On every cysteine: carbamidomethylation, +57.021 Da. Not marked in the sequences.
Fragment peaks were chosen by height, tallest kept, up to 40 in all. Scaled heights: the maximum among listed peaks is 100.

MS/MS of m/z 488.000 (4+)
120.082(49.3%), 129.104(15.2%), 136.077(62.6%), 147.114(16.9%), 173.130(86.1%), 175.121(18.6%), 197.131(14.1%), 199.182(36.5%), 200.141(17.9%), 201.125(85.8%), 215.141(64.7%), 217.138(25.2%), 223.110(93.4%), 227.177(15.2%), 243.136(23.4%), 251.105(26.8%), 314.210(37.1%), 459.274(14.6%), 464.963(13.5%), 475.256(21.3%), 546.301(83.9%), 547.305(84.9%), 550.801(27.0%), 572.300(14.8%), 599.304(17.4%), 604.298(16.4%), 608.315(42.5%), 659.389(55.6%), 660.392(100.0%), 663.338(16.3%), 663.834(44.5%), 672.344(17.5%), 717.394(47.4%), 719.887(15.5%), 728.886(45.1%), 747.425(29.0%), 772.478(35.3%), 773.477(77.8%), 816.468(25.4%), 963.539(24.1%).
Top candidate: LESYLQN[Deamidated]HFVGLEDRK
Probability correct: 85%
PTMs: deamidation on N7
Formula: C87H133N23O28
Calculated monoisotopic mass: 1947.9690 Da
Protein: Terminal nucleotidyltransferase 5A (TENT5A, Q96IP4)
Assigned peaks: imm. F = 120.08 | y1-H2O = 129.10 | imm. Y = 136.08 | y1 = 147.11 | a2 = 215.14 | b2 = 243.14 | y9++ = 550.80 | y10-H2O++ = 599.30 | y10++ = 608.32 | y11-H2O++ = 663.34 | y11-NH3++ = 663.83 | y11++ = 672.34 | y6 = 717.39 | y12-H2O++ = 719.89 | y12++ = 728.89 | y7 = 816.47 | y8 = 963.54

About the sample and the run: Sample organism: Homo sapiens. Enzyme: trypsin. Fragmentation type: HCD.